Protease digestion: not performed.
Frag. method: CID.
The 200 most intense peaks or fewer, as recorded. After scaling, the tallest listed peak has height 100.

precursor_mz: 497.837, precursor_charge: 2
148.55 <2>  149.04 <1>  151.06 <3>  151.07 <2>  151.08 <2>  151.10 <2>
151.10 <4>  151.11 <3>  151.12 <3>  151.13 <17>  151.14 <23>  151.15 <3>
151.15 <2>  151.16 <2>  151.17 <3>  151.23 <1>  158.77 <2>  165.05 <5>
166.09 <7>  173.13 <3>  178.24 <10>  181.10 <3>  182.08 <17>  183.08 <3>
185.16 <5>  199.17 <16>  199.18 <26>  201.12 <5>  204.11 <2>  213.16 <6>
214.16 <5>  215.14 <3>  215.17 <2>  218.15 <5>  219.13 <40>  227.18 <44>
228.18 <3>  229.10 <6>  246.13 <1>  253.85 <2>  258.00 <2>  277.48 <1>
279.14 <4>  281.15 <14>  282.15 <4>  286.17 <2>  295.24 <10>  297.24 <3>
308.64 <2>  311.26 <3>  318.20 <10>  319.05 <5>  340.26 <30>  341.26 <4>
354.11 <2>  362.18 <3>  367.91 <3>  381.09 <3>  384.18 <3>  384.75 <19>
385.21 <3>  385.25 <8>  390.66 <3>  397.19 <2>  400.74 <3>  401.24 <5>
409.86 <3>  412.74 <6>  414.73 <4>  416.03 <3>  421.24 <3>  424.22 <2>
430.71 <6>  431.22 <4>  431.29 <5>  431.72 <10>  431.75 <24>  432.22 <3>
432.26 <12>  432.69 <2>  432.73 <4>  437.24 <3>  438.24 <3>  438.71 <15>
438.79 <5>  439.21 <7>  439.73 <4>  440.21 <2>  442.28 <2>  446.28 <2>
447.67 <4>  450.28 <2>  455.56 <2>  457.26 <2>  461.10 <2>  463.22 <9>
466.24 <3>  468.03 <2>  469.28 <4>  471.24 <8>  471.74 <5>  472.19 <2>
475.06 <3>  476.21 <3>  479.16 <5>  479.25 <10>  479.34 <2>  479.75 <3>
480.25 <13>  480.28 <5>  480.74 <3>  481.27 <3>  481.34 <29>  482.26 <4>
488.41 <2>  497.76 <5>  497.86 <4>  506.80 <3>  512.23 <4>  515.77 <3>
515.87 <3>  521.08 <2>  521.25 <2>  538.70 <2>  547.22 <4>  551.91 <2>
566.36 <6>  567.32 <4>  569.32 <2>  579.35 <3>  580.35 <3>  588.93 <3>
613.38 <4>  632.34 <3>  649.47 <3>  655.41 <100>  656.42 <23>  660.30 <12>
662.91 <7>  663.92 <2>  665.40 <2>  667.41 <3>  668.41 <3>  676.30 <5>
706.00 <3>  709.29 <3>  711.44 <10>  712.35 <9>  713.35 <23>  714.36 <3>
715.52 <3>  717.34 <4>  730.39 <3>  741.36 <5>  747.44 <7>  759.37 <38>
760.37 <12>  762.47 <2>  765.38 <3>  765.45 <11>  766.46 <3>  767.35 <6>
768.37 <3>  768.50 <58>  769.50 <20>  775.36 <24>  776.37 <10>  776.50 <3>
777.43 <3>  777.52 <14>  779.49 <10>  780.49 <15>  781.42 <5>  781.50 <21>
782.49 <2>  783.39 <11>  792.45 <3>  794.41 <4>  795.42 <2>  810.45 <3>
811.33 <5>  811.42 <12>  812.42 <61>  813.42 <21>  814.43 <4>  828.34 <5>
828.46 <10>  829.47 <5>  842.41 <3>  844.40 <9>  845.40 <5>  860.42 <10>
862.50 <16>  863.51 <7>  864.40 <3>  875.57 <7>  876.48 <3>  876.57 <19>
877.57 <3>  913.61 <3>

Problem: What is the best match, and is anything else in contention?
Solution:
#1 ILLPIVQKA	very high

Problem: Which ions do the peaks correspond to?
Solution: 218.15 (y2 +KA), 655.41 (y6), 768.50 (y7 +L), 384.75 (y7(2+)), 227.18 (b2 +IL), 340.26 (b3 +L), 649.47 (b6 +PIV), 777.52 (b7 +Q), 201.12 (y2-17), 199.18 (a2), 566.36 (int PIVQK), 228.18 (b2 isotope), 341.26 (b3 isotope), 385.25 (y7(2+) isotope), 656.42 (y6 isotope), 769.50 (y7 isotope)
Likely interfering peptide: MPSVKVSVF (2+, m/z 497.28): 166.09 (y1), 229.10 (b2), 579.35 (y5), 765.45 (y7), 828.46 (b8), 862.50 (y8)